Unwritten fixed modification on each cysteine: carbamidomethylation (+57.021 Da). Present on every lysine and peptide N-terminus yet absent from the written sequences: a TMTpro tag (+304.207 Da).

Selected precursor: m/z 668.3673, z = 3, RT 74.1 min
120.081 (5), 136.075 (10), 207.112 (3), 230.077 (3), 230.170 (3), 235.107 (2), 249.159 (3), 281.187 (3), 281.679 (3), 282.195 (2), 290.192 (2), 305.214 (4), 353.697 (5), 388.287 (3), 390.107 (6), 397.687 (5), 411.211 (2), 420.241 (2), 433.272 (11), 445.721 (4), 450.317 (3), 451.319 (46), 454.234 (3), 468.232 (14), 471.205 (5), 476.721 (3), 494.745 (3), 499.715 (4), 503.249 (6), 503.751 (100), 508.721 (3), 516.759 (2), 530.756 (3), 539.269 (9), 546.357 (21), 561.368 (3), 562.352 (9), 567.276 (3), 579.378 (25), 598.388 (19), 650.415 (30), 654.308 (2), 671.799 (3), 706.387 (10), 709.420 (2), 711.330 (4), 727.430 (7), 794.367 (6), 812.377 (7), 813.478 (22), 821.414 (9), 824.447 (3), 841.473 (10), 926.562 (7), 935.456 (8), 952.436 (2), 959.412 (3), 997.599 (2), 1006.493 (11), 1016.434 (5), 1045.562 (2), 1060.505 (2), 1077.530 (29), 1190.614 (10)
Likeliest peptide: QICDNAALYAQK 99%
Modified residues: only the fixed ones | Theoretical neutral mass: 2002.0803 Da | Share of listed intensity explained: 51% | Protein match: Exportin-2 (CSE1L, P55060) | Position in protein: 270-281
Fragment matches: y_1 at 451.32; y_2 at 579.38; y_2(2+) at 290.19; y_3 at 650.42; y_4 at 813.48; y_5 at 926.56; y_6 at 997.60; b_1 at 433.27; b_2 at 546.36; b_3 at 706.39; b_4 at 821.41; b_5 at 935.46; b_6 at 1006.49; b_7 at 1077.53; b_8 at 1190.61; y_2-H2O at 561.37; y_2-NH3 at 562.35; y_2-NH3(2+) at 281.68; b_7-NH3 at 1060.51; int(YA-CO) at 207.11; int(DN) at 230.08; int(YA) at 235.11; int(CDN) at 390.11; imm. Y at 136.08; whole tag at 305.21

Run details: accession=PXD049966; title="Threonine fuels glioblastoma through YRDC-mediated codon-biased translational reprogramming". The sample was prepared from Homo sapiens. The protein sample was treated with trypsin for digestion. Fragmentation by HCD; spectra measured on Orbitrap Fusion Lumos.